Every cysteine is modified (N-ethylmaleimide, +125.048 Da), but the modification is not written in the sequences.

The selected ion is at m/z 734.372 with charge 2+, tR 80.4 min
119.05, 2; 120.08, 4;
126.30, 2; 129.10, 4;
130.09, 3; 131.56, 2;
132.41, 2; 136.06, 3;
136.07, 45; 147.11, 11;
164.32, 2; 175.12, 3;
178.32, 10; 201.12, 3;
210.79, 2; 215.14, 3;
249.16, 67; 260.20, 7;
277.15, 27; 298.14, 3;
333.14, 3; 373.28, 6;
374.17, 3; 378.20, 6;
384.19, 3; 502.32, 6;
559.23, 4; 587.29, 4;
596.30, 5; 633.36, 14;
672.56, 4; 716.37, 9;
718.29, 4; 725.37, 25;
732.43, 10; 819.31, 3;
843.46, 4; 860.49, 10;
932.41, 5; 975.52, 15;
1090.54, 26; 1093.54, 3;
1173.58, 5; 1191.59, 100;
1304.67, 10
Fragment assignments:
ion	m/z
y1	147.11
y2	260.20
y3	373.28
y4	502.32
y5	633.36
y6	732.43
y7	860.49
y8	975.52
y9	1090.54
y10	1191.59
y10++	596.30
y11	1304.67
b2	277.15
b3	378.20
y1-H2O	129.10
y1-NH3	130.09
y7-NH3	843.46
y10-H2O	1173.58
y10-H2O++	587.29
a2	249.16
prec-H2O++	725.37
internal LT	215.14
internal MEL	374.17
immonium Y	136.07
Peptide matches:
1. YLTDDQVMELLK: 0.99
Mods: none | Bonds covered: 11 of 11 | Observed mass: 1466.729 Da | Specificity: one end was not made by the enzyme

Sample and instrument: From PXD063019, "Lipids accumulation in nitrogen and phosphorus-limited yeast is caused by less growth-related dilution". Organisms in this study: Yarrowia lipolytica and Rhodotorula toruloides. Sample details: strain: IFO0880; material: cells; method: label-free data-dependent acquisition, Orbitrap Fusion Lumos. The protein sample was treated with trypsin for digestion. Fragmentation was carried out by HCD.